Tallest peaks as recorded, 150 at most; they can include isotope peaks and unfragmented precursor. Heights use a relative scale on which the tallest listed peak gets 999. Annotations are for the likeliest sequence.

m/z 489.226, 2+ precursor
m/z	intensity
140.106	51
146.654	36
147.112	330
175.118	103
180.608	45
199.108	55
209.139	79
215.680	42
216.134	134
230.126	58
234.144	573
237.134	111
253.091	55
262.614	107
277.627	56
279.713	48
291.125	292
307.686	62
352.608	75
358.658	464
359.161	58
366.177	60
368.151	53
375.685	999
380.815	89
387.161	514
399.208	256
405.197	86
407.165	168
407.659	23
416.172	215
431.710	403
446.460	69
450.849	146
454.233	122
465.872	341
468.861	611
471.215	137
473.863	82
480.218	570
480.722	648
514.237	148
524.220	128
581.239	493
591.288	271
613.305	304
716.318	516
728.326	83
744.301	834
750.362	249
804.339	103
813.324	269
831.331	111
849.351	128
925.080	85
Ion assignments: 147.112 [y1 +K] | 234.144 [y2 +S] | 454.233 [y4 +GY] | 591.288 [y5 +H] | 431.710 [y7²⁺ +RD] | 387.161 [b3 +DRD] | 524.220 [b4 +H] | 262.614 [b4²⁺] | 581.239 [b5 +G] | 291.125 [b5²⁺] | 744.301 [b6 +Y] | 831.331 [b7 +S] | 416.172 [b7²⁺] | 216.134 [y2-H2O] | 813.324 [b7-H2O] | 407.165 [b7-H2O²⁺] | 407.659 [b7-NH3²⁺] | 480.218 [precursor-H2O²⁺] | 253.091 [DH internal] | 480.722 [precursor-H2O²⁺ M+1]
What it could be:
- DRDHGYSK, 0.99
Molecular formula: C40H60N14O15
Calculated mass: 976.4363 Da
Intensity explained: 52%
Cleavages seen: 6 of 7
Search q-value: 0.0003
Observed mass: 976.437 Da
Residues whose order the peaks leave open: R2-D3

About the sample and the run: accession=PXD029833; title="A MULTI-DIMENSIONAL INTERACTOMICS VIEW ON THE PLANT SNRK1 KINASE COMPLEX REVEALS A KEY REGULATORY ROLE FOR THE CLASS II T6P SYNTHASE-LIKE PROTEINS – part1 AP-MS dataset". The sample originates from Arabidopsis thaliana. Enzyme used for proteolysis: trypsin.